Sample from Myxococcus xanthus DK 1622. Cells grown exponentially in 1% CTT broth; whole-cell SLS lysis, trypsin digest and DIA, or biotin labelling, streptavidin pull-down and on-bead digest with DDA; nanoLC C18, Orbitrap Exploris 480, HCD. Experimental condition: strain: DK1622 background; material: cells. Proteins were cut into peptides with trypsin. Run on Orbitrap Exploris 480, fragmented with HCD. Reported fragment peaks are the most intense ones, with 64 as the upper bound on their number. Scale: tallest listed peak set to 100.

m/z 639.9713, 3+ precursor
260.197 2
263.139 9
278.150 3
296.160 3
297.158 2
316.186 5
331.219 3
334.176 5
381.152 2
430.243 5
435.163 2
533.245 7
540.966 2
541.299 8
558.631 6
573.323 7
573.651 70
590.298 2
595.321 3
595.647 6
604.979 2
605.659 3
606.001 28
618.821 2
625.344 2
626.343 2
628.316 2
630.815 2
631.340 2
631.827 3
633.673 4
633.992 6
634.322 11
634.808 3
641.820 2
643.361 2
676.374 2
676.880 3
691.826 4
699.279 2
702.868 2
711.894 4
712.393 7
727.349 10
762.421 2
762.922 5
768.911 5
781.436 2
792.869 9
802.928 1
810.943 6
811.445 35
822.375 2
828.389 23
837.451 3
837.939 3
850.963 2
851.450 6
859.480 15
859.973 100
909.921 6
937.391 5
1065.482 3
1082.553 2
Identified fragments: y2 at 260.20 | y9 at 1082.55 | y11++ at 634.32 | y12++ at 691.83 | y13++ at 727.35 | y14++ at 792.87 | y15++ at 828.39 | y16++ at 909.92 | b2 at 263.14 | b3 at 334.18
Candidate: VYAMADGQTGDRETYLK
Confidence: very strong, 99%
Not ruled out: none
Modified residues: none
Chemical formula: C82H128N22O29S
Share of listed intensity explained: 16%
Protein match: Lipoprotein (MXAN_0659, Q1DEJ6)
Species: Myxococcus xanthus
Precursor neutral mass: 1916.892 Da
Order taken from the database: G7-Q8, T9-Y15, L16-K17